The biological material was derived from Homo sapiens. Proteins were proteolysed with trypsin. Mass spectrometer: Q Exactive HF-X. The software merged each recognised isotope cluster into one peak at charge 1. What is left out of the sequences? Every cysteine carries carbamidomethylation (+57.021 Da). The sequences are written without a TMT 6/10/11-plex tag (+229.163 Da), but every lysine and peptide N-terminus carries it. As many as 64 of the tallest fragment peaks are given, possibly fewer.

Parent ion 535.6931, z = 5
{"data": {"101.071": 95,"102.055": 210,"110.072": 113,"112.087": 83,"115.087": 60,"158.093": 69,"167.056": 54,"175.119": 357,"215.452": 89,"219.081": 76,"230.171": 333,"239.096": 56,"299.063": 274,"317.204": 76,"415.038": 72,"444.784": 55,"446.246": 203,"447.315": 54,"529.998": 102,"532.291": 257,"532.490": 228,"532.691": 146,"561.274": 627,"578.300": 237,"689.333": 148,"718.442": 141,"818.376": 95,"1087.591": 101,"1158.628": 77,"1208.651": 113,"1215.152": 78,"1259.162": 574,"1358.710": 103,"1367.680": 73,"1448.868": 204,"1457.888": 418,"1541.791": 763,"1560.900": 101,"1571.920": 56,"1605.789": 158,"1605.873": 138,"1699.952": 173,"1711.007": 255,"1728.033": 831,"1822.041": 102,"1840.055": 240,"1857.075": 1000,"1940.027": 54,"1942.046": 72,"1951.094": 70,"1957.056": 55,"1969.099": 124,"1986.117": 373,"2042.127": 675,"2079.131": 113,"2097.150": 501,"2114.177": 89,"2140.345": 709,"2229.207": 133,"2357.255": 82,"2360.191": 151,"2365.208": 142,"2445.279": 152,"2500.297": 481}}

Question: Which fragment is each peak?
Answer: {"101.071": "imm(Q)", "102.055": "imm(E)", "112.087": "imm(R-NH3)", "158.093": "y1-NH3", "175.119": "y1", "230.171": "whole tag", "317.204": "b1", "446.246": "b2", "532.291": "precursor-NH3^5+", "532.490": "precursor-NH3^5+ 13C", "532.691": "precursor-NH3^5+ 13C2", "561.274": "b3", "689.333": "b4", "818.376": "b5", "1215.152": "b16^2+", "1457.888": "y9", "1711.007": "y12-NH3", "1728.033": "y12", "1840.055": "y13-NH3", "1857.075": "y13", "1969.099": "y14-NH3", "1986.117": "y14", "2097.150": "y15-NH3", "2114.177": "y15", "2229.207": "y16"}

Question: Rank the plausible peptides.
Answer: SEDQEEGGRPKKEEAAAR (0.99)

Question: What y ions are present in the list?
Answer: y1, y9, y12, y13, y14, y15 and y16.

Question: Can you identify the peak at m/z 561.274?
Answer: m/z 561.274 is labelled b3, which refers to the first 3 residues (SED), charge 1+.